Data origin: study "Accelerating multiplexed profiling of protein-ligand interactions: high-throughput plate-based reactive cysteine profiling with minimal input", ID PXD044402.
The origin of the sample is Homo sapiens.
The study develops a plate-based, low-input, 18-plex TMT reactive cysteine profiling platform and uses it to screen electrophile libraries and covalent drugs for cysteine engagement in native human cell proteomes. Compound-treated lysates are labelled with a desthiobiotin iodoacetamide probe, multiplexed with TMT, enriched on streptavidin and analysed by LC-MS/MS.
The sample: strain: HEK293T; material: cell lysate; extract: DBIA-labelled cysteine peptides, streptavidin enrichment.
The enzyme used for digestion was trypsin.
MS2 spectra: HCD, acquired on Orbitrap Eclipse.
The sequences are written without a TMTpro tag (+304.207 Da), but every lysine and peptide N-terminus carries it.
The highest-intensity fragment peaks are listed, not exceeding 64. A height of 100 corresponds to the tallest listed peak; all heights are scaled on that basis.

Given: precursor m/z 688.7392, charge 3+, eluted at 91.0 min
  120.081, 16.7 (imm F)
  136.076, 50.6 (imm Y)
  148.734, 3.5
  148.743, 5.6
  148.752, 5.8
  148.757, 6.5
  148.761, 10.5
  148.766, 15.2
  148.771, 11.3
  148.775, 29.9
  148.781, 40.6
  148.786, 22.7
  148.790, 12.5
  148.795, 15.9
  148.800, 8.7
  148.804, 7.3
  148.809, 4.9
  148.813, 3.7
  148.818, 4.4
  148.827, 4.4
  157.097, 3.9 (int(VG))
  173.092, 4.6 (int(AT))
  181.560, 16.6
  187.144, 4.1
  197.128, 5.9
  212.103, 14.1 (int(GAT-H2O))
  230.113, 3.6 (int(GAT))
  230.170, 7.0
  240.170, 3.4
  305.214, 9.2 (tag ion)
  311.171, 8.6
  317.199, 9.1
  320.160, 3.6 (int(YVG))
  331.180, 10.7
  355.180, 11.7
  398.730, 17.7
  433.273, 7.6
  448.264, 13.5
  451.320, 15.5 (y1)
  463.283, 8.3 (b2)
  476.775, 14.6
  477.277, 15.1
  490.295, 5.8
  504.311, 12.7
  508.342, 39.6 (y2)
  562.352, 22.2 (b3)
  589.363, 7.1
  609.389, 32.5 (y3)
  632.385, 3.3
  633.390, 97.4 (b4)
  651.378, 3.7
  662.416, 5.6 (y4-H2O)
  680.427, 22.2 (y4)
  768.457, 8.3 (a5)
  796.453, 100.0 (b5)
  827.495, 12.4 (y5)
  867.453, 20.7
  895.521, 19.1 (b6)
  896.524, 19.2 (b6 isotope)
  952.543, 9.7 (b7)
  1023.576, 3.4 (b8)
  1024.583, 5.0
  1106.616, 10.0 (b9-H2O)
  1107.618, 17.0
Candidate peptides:
1. GTVAYVGATLFATGK [high]
Modifications: only the fixed ones
Monoisotopic mass: 2063.1912 Da
Cleavages seen: 12 of 14
Protein: Dynactin subunit 1 (DCTN1, Q14203)
Residues: 42-56